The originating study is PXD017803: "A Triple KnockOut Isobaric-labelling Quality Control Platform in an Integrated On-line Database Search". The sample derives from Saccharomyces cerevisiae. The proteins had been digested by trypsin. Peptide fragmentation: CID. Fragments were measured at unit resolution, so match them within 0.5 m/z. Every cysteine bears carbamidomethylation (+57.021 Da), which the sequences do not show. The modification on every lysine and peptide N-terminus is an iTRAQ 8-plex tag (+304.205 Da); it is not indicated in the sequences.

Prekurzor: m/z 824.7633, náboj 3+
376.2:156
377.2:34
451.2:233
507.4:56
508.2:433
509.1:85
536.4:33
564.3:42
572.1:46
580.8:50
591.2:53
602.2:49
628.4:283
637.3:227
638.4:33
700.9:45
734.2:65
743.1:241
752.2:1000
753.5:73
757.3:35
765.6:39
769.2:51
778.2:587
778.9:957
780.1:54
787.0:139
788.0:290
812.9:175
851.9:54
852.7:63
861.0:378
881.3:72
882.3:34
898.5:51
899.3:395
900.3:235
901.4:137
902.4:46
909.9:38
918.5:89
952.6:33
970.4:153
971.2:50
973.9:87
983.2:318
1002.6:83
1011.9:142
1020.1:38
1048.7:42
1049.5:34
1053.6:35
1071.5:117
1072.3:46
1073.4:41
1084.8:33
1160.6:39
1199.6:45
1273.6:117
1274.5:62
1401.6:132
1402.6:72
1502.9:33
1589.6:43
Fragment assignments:
451.2 → y1 +K
508.2 → y2 +G
637.3 → y3 +E
899.3 → y5 +FD
970.4 → y6 +A
1071.5 → y7 +T
536.4 → y7++
1199.6 → y8 +Q
376.2 → b1 +A
602.2 → b3 +PE
580.8 → b9++
1273.6 → b10 +L
1401.6 → b11 +Q
861.0 → b14++ +TAF
918.5 → b15++ +D
983.2 → b16++ +E
1011.9 → b17++ +G
734.2 → y4-H2O
881.3 → y5-H2O
898.5 → y14-H2O++
628.4 → b10-H2O++
778.2 → b13-H2O++
851.9 → b14-H2O++
973.9 → b16-H2O++
1002.6 → b17-H2O++
752.2 → y4 or b12++
377.2 → b1 13C
509.1 → y2 13C
638.4 → y3 13C
900.3 → y5 13C
971.2 → y6 13C
1072.3 → y7 13C
1274.5 → b10 13C
1402.6 → b11 13C
Proposed sequence: APEGELGDSLQTAFDEGK
Posterior probability: 0.99
Modified residues: only the fixed ones; Formula: C93[13C]14H170N26[15N]2O38; Theoretical neutral mass: 2471.2641 Da; Mass error: +1.6 ppm; Intensity explained: 67%; Bond coverage: 11 of 17; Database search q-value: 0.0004; Source protein: Eukaryotic translation initiation factor 5A-1 (HYP2, P23301); Position in protein: 115-132; Precursor neutral mass: 2471.268 Da; Order taken from the database: P2-E3, G4-S9